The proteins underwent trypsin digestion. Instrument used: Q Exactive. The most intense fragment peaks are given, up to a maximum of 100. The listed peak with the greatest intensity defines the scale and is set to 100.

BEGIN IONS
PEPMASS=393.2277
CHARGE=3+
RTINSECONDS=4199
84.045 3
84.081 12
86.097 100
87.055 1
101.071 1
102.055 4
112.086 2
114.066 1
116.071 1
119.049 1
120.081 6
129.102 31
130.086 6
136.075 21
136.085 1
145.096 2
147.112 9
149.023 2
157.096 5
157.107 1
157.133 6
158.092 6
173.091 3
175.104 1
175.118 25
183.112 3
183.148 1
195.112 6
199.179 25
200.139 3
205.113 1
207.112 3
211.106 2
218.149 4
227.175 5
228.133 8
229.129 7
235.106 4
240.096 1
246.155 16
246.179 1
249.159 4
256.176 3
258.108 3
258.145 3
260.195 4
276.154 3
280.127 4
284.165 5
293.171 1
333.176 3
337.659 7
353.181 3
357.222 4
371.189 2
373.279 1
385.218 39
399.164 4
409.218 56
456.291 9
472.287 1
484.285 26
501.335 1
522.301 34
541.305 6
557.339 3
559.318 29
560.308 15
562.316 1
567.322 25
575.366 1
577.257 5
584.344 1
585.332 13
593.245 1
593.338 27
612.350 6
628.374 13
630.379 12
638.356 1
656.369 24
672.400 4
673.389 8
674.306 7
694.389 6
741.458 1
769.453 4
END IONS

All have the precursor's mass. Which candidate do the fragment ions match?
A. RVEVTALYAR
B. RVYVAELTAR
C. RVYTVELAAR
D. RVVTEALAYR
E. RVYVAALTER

Option: A; peptide: RVEVTALYAR.

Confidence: 99%
Ion assignments: Imm-E-18 at 84.05; Imm-L/I at 86.10; Imm-E at 102.06; Imm-R-17 at 112.09; Imm-Y at 136.08; int TA-28 at 145.10; y1-18 at 157.11; y1-17 at 158.09; int TA at 173.09; y1 at 175.12; y3^2 at 205.11; int YA-28 at 207.11; y2-17 at 229.13; int YA at 235.11; y2 at 246.16; b2 at 256.18; b5-18^2 at 284.17; b5^2 at 293.17; a3 at 357.22; b3 at 385.22; y3 at 409.22; a4 at 456.29; b4 at 484.29; y4 at 522.30; a5 at 557.34; b5-18 at 567.32; b5 at 585.33; y5 at 593.34; a6 at 628.37; b6-18 at 638.36; b6 at 656.37; y6 at 694.39; a7 at 741.46; b7 at 769.45